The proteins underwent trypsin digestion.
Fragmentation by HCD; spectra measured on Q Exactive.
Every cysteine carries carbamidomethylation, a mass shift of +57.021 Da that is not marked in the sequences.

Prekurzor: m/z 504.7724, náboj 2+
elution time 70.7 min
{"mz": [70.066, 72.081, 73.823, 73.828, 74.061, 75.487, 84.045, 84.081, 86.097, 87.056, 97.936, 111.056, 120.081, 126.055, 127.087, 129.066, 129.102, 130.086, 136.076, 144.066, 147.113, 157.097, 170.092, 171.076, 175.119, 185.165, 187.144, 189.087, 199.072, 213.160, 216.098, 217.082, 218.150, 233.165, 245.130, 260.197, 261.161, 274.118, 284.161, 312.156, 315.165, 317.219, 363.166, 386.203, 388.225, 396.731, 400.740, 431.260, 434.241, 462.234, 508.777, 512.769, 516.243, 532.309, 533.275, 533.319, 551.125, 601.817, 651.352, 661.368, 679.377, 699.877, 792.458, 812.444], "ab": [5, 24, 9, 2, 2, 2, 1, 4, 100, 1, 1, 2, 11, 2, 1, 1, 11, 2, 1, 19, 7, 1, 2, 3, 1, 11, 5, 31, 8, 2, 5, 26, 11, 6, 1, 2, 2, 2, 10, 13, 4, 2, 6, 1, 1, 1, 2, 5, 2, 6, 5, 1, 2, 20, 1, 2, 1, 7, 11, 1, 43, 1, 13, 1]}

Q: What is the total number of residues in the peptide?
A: The peptide is 9 residues long.

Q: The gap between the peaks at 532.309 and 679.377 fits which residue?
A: The spacing comes out at 147.068. That corresponds to phenylalanine (F), residue mass 147.068.

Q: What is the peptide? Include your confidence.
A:
- DTIFTNVAK [confident, 99%]

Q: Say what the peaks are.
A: {"72.081": "immonium V", "74.061": "immonium T", "84.081": "immonium K-NH3", "86.097": "immonium L/I", "87.056": "immonium N", "120.081": "immonium F", "129.102": "y1-H2O", "130.086": "y1-NH3", "147.113": "y1", "189.087": "a2", "199.072": "b2-H2O", "216.098": "internal TN", "217.082": "b2", "218.150": "y2", "233.165": "internal IF-CO", "261.161": "internal IF", "312.156": "b3-H2O", "315.165": "internal TNV", "317.219": "y3", "363.166": "internal FTN", "386.203": "internal TNVA", "388.225": "y7-NH3(2+)", "396.731": "y7(2+)", "431.260": "y4", "462.234": "internal FTNV", "532.309": "y5", "661.368": "y6-H2O", "679.377": "y6", "792.458": "y7"}

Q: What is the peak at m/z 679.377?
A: The ion observed at m/z 679.377 is y6. It represents the last 6 residues (FTNVAK), charge 1+.

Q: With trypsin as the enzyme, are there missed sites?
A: The peptide contains none.

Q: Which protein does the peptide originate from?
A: phosphoenolpyruvate carboxykinase (GTP) (NEMVEDRAFT_v1g166171, A7S417), residues 350 to 358.

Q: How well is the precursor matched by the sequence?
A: Error in ppm: +1.5 (calculated m/z 504.7717).